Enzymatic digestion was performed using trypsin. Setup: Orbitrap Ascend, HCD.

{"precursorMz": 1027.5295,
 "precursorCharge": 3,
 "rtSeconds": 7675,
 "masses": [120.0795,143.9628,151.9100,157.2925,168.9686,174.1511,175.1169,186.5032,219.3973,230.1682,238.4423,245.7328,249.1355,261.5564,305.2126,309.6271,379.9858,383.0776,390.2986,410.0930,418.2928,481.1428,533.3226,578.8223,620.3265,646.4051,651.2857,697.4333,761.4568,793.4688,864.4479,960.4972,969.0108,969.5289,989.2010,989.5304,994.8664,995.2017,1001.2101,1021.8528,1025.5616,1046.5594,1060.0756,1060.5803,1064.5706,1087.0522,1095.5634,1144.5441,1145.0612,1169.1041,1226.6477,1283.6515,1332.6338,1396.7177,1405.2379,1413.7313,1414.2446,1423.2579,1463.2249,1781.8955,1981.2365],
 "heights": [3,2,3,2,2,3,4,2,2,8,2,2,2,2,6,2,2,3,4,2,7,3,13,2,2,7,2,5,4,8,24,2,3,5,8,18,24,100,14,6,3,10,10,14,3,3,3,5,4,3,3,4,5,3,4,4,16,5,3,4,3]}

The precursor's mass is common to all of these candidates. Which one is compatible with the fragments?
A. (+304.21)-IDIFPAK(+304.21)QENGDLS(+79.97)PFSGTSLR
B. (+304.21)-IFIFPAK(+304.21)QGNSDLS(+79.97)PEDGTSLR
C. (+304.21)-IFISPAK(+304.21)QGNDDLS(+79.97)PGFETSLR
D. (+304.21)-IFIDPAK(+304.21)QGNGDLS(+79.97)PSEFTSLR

Option A, (+304.21)-IDIFPAK(+304.21)QENGDLS(+79.97)PFSGTSLR.

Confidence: very strong, 99%
Fragment ions: 120.0795 = immonium F, 175.1169 = y(1), 305.2126 = intact tag, 390.2986 = a(1), 418.2928 = b(1), 533.3226 = b(2), 620.3265 = y(6), 646.4051 = b(3), 697.4333 = b(7)(2+), 761.4568 = b(8)(2+), 793.4688 = b(4), 864.4479 = y(8), 960.4972 = b(12)-NH3(2+), 969.0108 = b(12)(2+), 994.8664 = precursor-H3PO4(3+), 1021.8528 = precursor-NH3(3+), 1025.5616 = b(13)(2+), 1046.5594 = y(10)-H3PO4, 1060.0756 = b(14)-H3PO4(2+), 1060.5803 = b(14)-H3PO4(2+) isotope, 1095.5634 = y(18)-H3PO4(2+), 1144.5441 = y(10), 1169.1041 = y(19)-H3PO4(2+), 1332.6338 = y(13)-H3PO4